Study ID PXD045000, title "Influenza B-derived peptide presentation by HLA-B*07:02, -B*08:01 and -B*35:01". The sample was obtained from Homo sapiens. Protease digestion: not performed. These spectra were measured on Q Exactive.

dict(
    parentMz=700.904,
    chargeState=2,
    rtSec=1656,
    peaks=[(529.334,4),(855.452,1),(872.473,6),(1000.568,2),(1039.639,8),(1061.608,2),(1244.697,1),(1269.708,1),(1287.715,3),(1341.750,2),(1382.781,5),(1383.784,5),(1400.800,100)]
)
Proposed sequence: RPYRLADKPTAL 0.90
Elemental formula: C63H105N19O17
Explained intensity: 82%
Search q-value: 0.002
Protein match: Phosphatidylinositol N-acetylglucosaminyltransferase subunit Q (PIGQ, Q9BRB3)
Location: 505-516
Organism: Homo sapiens
Measured neutral mass: 1399.793 Da
What each peak is:
y5	529.334
y11	1244.697
b7	872.473
b8 +K	1000.568
b11 +PTA	1269.708
b7-NH3	855.452
parent	1400.800